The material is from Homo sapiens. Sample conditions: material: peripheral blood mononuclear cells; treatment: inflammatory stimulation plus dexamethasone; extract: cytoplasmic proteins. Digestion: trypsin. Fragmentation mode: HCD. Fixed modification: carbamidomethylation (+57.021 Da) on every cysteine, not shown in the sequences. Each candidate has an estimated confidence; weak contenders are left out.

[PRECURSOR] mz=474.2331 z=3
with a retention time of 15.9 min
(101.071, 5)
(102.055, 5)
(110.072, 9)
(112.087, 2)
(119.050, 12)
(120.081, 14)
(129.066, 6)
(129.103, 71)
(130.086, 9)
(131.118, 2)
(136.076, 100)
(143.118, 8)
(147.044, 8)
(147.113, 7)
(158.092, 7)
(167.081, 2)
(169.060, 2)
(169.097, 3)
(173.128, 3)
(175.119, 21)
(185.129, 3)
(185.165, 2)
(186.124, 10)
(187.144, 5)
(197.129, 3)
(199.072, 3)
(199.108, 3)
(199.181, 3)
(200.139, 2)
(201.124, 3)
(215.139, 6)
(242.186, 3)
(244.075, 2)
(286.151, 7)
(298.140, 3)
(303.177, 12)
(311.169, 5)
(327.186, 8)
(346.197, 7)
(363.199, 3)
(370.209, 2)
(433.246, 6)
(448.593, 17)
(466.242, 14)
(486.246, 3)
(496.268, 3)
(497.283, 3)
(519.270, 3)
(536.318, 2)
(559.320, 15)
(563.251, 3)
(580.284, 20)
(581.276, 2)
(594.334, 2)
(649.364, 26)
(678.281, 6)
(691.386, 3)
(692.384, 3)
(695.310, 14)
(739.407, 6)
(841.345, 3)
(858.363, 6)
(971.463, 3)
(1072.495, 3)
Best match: YGKTLYDNYQR
Posterior probability: 0.99
Close rivals: none in contention
Modifications: none
Formula: C64H93N17O20
Precursor mass error: -0.6 ppm
Explained intensity: 41%
Bond coverage: 8 of 10
Protein: Amyloid beta A4 precursor protein-binding family B member 1-interacting protein (APBB1IP, Q7Z5R6)
Residues: 419-429
Taxon: Homo sapiens
Assignments: y1 at 175.119, y2 at 303.177, y3 at 466.242, y4 at 580.284, y5 at 695.310, y6 at 858.363, y7 at 971.463, y8 at 1072.495, y1-NH3 at 158.092, y2-NH3 at 286.151, y4-NH3 at 563.251, y5-NH3 at 678.281, y6-NH3 at 841.345, Q immonium at 101.071, R-NH3 immonium at 112.087, Y immonium at 136.076